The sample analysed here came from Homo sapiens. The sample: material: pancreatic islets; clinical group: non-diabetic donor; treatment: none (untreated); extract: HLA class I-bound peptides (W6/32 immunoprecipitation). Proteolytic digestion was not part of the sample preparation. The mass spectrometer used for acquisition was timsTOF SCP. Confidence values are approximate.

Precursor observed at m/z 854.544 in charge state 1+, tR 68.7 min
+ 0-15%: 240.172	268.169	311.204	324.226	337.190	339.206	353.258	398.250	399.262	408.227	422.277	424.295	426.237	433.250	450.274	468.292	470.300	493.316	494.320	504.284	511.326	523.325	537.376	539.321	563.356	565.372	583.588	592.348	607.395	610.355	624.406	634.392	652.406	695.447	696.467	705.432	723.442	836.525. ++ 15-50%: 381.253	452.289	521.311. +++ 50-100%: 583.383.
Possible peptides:
- ASIPGILAL (confidence 0.98)
Mods: none | Chemical formula: C40H71N9O11 | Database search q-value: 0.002 | Protein match: Pre-mRNA-processing factor 19 (PRPF19, Q9UMS4) | Residues: 219-227 | Residues whose order the peaks leave open: A1-S2, P4-G5
Ion assignments: 268.169 is internal IPG | 381.253 is internal IPGI | 408.227 is b5-H2O+ | 426.237 is b5+ | 452.289 is internal PGILA | 511.326 is a6+ | 521.311 is b6-H2O+ | 539.321 is b6+ | 583.383 is y6+ | 624.406 is a7+ | 634.392 is b7-H2O+ | 652.406 is b7+ | 695.447 is a8+ | 696.467 is y7+ | 705.432 is b8-H2O+ | 723.442 is b8+ | 836.525 is precursor-H2O+